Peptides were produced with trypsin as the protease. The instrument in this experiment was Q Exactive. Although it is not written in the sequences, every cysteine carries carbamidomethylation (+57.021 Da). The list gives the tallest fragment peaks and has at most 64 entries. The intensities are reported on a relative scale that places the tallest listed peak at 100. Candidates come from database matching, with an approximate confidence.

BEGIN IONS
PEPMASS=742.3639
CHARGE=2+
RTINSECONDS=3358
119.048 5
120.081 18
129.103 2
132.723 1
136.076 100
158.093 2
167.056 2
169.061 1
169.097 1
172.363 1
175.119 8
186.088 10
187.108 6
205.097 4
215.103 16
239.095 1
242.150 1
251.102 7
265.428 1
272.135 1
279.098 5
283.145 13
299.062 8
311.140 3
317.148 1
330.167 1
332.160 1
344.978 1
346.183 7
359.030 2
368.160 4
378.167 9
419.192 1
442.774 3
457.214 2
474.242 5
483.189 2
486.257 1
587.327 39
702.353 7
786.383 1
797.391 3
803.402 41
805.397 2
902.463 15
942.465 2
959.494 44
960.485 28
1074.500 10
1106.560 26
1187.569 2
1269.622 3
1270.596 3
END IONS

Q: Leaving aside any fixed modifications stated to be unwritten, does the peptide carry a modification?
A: Nope.

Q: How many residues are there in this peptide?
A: Residues: 13.

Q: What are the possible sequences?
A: VDYFGVTDLQGNR
How sure: 99%

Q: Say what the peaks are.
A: 120.081 immonium F; 136.076 immonium Y; 158.093 y1-NH3+; 175.119 y1+; 186.088 int(QG); 187.108 a2+; 205.097 int(FG); 215.103 b2+; 242.150 int(LQ); 251.102 int(DY-CO); 272.135 y2-NH3+; 279.098 int(DY); 283.145 int(YF-CO); 311.140 int(YF); 330.167 int(TDL); 346.183 y3+; 368.160 int(YFG); 378.167 b3+; 457.214 y4-NH3+; 474.242 y4+; 483.189 int(DYFG); 587.327 y5+; 702.353 y6+; 803.402 y7+; 902.463 y8+; 942.465 y9-NH3+; 959.494 y9+; 1106.560 y10+; 1269.622 y11+

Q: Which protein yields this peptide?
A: Methyl-accepting chemotaxis protein (HMPREF9195_02195, A0AA87NPN1, Treponema medium), residues 106 to 118.

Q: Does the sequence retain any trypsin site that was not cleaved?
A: Missed cleavages: none.